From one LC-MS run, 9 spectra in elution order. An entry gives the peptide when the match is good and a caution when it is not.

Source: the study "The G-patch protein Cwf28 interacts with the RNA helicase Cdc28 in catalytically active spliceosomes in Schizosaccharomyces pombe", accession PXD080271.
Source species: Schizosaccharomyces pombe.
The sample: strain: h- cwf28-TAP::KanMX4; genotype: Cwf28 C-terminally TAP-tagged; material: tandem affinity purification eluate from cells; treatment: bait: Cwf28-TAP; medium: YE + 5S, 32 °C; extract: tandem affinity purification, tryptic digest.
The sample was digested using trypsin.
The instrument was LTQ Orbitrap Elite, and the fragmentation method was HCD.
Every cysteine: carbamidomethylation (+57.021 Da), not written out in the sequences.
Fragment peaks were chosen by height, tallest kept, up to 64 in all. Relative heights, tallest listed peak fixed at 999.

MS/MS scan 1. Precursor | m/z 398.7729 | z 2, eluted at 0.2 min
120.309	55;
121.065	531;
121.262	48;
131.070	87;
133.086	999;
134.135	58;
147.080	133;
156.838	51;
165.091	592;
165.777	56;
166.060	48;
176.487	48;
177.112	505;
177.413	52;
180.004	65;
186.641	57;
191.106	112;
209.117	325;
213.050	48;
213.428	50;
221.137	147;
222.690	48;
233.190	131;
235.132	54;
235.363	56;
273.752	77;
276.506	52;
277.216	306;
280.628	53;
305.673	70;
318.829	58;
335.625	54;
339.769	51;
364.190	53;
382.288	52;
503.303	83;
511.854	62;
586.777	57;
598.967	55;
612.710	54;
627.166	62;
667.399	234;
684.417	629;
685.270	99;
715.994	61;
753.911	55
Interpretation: none found

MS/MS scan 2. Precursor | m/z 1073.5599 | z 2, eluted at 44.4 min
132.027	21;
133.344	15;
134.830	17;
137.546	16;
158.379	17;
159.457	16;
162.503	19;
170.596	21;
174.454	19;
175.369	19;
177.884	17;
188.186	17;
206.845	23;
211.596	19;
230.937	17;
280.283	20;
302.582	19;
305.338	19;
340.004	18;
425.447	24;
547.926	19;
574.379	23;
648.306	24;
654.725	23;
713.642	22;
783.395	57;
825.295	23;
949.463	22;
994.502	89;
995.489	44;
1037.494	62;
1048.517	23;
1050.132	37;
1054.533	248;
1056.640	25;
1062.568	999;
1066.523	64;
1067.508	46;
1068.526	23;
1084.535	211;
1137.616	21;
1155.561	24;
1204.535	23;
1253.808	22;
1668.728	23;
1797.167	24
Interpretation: not identified

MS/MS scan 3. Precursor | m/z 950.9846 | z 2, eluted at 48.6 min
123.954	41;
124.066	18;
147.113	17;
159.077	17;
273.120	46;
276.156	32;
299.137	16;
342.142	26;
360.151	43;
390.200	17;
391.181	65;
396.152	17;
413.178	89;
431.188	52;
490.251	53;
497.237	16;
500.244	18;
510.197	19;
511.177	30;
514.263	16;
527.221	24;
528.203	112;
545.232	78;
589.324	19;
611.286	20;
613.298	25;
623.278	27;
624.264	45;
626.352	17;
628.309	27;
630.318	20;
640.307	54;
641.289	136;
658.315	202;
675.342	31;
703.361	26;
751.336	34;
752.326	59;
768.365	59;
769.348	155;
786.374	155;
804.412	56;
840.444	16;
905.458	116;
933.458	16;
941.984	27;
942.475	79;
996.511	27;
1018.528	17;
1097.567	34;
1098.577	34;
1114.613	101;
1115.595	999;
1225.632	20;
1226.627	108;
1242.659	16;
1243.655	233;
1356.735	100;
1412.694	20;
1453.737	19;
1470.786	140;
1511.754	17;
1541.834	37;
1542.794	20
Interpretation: SANSANLQPITTNVVNEK picked at isotope +1
Conf.: 90%
Formula: C79H134N24O30
Matched intensity: 46%
Bond coverage: 12 of 17
Fragment matches:
123.954	41 none;
124.066	18 none;
147.113	17 y1;
159.077	17 b2;
273.120	46 b3;
276.156	32 y2;
299.137	16 none;
342.142	26 b4-H2O;
360.151	43 b4;
390.200	17 y3;
391.181	65 none;
396.152	17 none;
413.178	89 b5-H2O;
431.188	52 b5;
490.251	53 none;
497.237	16 none;
500.244	18 none;
510.197	19 none;
511.177	30 none;
514.263	16 none;
527.221	24 b6-H2O;
528.203	112 b6-NH3;
545.232	78 b6;
589.324	19 none;
611.286	20 none;
613.298	25 none;
623.278	27 none;
624.264	45 none;
626.352	17 PITTNV internal;
628.309	27 none;
630.318	20 a7;
640.307	54 b7-H2O;
641.289	136 b7-NH3;
658.315	202 b7;
675.342	31 none;
703.361	26 none;
751.336	34 none;
752.326	59 none;
768.365	59 b8-H2O;
769.348	155 b8-NH3;
786.374	155 b8;
804.412	56 none;
840.444	16 none;
905.458	116 none;
933.458	16 none;
941.984	27 precursor-NH3++;
942.475	79 none;
996.511	27 b10;
1018.528	17 none;
1097.567	34 b11;
1098.577	34 b11 iso1;
1114.613	101 y10;
1115.595	999 none;
1225.632	20 y11-NH3;
1226.627	108 y11-NH3 iso1;
1242.659	16 y11;
1243.655	233 y11 iso1;
1356.735	100 none;
1412.694	20 none;
1453.737	19 none;
1470.786	140 none;
1511.754	17 none;
1541.834	37 none;
1542.794	20 none

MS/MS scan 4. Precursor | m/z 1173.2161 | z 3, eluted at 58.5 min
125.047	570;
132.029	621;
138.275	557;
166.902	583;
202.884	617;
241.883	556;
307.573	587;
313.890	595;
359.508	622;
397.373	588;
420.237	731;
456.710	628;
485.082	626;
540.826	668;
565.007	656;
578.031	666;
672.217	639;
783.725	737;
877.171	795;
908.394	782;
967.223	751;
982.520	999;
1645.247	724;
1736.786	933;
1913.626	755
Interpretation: none found

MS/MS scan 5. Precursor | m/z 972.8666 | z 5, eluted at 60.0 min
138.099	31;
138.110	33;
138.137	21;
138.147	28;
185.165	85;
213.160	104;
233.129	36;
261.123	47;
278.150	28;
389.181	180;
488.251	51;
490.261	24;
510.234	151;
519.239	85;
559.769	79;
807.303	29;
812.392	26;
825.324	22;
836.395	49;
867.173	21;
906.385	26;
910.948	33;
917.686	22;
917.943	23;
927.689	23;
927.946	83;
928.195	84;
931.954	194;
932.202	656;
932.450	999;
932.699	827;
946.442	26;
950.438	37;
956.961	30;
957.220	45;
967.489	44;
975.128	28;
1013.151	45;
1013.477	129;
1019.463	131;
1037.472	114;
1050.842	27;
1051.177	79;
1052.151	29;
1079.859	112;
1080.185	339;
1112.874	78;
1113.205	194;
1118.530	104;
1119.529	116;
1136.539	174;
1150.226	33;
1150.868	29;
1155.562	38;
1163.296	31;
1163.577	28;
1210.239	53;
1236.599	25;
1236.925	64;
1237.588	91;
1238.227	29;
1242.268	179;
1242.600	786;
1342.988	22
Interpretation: no reliable match

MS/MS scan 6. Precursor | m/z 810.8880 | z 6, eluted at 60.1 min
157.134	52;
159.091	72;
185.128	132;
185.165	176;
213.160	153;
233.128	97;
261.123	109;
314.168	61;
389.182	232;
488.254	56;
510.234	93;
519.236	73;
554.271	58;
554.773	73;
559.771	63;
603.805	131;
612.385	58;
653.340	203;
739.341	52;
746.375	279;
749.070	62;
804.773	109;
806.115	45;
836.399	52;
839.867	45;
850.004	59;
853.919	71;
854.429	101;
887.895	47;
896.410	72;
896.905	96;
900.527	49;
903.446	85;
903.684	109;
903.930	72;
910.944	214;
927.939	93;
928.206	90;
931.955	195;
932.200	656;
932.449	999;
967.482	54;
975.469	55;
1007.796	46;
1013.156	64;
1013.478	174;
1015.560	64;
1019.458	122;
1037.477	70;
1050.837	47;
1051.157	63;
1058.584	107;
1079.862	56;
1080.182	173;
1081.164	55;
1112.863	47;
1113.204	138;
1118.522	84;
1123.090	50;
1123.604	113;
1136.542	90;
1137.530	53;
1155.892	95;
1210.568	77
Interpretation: no reliable match

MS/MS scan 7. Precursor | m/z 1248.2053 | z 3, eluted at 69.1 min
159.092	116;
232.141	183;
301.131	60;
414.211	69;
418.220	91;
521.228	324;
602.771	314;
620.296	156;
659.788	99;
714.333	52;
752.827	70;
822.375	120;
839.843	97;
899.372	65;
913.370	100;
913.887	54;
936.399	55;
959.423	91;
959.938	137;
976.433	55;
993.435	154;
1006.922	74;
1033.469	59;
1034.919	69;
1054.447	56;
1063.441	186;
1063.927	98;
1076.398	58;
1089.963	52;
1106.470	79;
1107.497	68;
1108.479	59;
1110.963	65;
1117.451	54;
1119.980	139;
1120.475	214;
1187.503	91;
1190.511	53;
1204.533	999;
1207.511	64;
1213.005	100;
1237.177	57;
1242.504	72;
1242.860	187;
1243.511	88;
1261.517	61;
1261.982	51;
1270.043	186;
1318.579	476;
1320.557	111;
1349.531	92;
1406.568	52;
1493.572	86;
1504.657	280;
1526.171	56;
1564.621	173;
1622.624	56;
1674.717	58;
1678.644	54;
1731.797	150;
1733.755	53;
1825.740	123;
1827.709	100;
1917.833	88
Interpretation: not identified

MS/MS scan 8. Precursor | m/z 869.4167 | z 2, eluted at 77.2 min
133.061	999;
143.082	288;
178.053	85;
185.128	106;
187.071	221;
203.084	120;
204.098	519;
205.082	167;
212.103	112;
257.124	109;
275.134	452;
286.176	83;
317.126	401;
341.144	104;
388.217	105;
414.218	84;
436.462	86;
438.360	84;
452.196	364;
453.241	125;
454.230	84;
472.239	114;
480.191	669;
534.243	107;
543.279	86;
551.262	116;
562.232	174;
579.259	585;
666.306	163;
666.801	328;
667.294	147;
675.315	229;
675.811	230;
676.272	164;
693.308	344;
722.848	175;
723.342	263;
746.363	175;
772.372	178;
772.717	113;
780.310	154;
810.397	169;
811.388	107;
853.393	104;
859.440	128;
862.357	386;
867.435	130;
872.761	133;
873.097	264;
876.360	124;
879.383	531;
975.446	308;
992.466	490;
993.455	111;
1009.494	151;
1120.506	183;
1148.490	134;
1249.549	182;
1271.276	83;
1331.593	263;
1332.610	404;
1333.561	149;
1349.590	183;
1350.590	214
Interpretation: not identified

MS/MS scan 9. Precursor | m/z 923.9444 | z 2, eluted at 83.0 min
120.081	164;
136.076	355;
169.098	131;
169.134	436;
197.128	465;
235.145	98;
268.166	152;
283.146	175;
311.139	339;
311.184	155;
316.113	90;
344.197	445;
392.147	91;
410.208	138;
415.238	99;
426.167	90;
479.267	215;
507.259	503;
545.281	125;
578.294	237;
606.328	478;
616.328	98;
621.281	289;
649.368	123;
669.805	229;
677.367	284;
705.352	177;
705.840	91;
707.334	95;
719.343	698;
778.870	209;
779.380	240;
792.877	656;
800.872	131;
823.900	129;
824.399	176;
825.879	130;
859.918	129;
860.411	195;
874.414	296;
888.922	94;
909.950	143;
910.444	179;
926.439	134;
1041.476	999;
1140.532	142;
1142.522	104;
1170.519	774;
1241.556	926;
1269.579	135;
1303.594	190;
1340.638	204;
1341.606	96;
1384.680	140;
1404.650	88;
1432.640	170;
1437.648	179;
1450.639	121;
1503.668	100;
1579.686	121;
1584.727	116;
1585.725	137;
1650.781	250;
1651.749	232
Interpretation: no confident match